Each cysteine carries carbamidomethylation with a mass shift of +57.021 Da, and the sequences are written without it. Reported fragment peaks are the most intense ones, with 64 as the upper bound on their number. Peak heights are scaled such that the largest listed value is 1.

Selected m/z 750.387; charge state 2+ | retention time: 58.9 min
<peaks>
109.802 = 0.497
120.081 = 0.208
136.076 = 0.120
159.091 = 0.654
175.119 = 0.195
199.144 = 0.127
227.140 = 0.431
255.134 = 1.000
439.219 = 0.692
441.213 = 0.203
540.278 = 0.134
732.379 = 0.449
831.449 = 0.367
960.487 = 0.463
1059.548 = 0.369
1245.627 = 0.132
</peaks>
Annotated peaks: y1 +R at 175.119, y6 at 732.379, y7 +V at 831.449, y8 +E at 960.487, y9 +V at 1059.548, y10 +W at 1245.627, b2 +[Delta:H(2)C(2)]-LD at 255.134, b3 +W at 441.213, b4 +V at 540.278, a2 at 227.140, imm(W) at 159.091
Rank 1: [Delta:H(2)C(2)]-LDWVEVGLQVCR
Confidence: good, 85%
Other contenders: none
Monoisotopic mass: 1498.7602 Da
Intensity explained: 73%
Bonds covered: 6 of 11
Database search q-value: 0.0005
Measured neutral mass: 1498.759 Da
Order taken from the database: L1-D2, G7-C11

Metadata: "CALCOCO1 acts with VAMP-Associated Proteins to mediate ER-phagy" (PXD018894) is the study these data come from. The sample comes from Homo sapiens. Experimental condition: strain: Flp-In T-REx HEK293; material: cell lysate; genotype: stable expression of EGFP-CALCOCO1; treatment: bait: EGFP-CALCOCO1; extract: GFP immunoprecipitate. Protease used: trypsin. Acquisition details: instrument Q Exactive, fragmentation HCD.